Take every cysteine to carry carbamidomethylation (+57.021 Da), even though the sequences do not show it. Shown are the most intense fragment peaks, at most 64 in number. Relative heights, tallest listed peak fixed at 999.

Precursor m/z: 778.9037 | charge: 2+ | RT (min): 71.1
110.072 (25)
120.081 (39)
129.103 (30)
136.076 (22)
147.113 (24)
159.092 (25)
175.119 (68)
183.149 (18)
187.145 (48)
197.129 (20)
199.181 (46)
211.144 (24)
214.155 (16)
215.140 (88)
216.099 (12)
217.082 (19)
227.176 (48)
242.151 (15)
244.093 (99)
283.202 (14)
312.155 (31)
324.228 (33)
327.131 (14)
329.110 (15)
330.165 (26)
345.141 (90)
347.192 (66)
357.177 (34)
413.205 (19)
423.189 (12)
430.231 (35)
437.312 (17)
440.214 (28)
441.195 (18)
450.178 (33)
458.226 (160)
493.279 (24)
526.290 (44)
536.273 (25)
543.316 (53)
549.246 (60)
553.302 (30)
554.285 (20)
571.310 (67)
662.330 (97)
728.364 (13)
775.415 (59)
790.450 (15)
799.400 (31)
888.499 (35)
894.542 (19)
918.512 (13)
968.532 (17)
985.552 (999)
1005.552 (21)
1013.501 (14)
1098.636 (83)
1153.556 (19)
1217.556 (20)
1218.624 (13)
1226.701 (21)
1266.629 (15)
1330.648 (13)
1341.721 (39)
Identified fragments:
147.113: y1+ +K
728.364: y6+
799.400: y7+ +A
1013.501: y9+ +DV
1217.556: y11+ +GM[Oxidation]
1330.648: y12+ +I
227.176: b2+ +II
129.103: y1-H2O+
1153.556: y11-CH4SO+
199.181: a2+
120.081: imm. F
Best hit: IIIGM[Oxidation]DVAASEFFK
Posterior probability: 0.90
Other candidates: nothing close
Mods: oxidation on M5 | Calculated mass: 1555.7956 Da | Precursor mass error: -1.8 ppm | Share of listed intensity explained: 9% | Backbone bonds with an ion: 6 of 13 | Observed mass: 1555.793 Da | Stretches of unproven order: G4-M5, D6-V7, A9-F13

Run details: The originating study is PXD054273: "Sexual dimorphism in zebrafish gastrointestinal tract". The sample was obtained from Danio rerio. Recorded for this sample: material: gastrointestinal tract. Proteolysis: trypsin. The instrument in this experiment was Q Exactive HF; ions were fragmented by HCD.